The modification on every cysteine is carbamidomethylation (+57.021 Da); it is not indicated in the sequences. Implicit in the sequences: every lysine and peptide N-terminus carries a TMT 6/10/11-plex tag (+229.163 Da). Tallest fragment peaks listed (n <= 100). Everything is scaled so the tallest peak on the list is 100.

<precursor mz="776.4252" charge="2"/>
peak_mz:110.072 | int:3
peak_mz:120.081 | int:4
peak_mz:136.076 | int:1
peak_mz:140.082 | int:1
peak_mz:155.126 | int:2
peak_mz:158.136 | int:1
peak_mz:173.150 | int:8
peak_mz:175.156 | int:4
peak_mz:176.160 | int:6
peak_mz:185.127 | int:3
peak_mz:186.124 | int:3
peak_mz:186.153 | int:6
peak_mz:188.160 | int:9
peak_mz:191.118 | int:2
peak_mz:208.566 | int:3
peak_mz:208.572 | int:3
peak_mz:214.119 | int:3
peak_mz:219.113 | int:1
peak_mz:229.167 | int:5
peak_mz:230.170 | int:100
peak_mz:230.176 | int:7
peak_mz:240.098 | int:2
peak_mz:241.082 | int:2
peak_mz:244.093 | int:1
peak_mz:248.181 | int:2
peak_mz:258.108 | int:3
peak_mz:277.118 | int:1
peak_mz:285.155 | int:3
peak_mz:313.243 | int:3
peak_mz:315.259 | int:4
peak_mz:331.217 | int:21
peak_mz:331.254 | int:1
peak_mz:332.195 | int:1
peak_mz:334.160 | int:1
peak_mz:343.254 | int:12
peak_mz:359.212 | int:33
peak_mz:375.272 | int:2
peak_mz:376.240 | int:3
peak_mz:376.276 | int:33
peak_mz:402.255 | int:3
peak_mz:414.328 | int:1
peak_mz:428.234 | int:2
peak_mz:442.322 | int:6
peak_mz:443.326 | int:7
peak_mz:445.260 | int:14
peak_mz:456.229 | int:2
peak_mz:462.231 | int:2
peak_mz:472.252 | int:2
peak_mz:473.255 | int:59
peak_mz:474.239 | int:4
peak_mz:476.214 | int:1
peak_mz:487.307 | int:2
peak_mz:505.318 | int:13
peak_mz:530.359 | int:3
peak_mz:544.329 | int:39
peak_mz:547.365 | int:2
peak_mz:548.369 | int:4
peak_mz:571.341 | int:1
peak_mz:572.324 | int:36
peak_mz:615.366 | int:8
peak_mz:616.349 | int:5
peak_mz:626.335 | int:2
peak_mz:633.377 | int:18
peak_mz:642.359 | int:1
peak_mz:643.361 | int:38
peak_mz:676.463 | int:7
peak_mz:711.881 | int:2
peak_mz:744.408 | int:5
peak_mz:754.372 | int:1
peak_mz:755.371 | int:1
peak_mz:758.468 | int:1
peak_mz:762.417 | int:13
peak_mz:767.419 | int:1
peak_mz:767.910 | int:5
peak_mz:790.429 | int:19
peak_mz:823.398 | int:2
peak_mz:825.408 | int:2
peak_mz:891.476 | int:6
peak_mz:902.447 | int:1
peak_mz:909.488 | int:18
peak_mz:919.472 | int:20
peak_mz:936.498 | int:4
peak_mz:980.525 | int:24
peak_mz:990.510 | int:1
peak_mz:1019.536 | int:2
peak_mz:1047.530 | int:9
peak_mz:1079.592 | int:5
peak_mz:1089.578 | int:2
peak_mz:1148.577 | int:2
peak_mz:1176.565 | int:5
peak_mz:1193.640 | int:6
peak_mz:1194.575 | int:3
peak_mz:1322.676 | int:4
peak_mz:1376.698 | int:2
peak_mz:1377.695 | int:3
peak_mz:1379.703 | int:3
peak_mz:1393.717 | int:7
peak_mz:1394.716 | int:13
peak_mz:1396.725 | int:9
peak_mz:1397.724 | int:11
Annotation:
tag ion: 230.170
b2+: 473.255
a3+: 544.329
b4+: 643.361
b3+: 572.324
b1+: 359.212
y1+: 376.276
y6+: 980.525
a1+: 331.217
b6+: 919.472
b5+: 790.429
y3+: 633.377
y5+: 909.488
a2+: 445.260
y2+: 505.318
y4+: 762.417
b7+: 1047.530
y3-H2O+: 615.366
y8+: 1193.640
y5-H2O+: 891.476
y3-NH3+: 616.349
y4-H2O+: 744.408
y7+: 1079.592
prec-NH3++: 767.910
b8+: 1176.565
imm F: 120.081
internal NV-CO: 186.124
internal NVA: 285.155
internal NV: 214.119
internal EQ: 258.108
internal EQ-H2O: 240.098
y2-H2O+: 487.307
b2-NH3+: 456.229
a7+: 1019.536
internal AF-CO: 191.118
b4-NH3+: 626.335
a8+: 1148.577
internal FE: 277.118
internal AF: 219.113
b6-NH3+: 902.447
internal AFEQ: 476.214
prec-H2O++: 767.419
Interpretation: ENVAFEQEK
P(correct): 99%
Alternative assignments: none in contention
Elemental formula: C63[13C]8H112N14[15N]2O22 | Calculated mass: 1550.8346 Da | Error: +0.8 ppm | Backbone bonds with an ion: 8 of 8 | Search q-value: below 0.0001 | Source protein: Serine beta-lactamase-like protein LACTB, mitochondrial (LACTB, P83111) | Organism: Homo sapiens | Precursor neutral mass: 1550.836 Da

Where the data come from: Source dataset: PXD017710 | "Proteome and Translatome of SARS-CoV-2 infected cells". Species sampled: Homo sapiens. The sample: run type: fraction series; material: cells; fraction: 2. Digestion was done with trypsin. Fragment spectra were generated by HCD and measured on Q Exactive HF.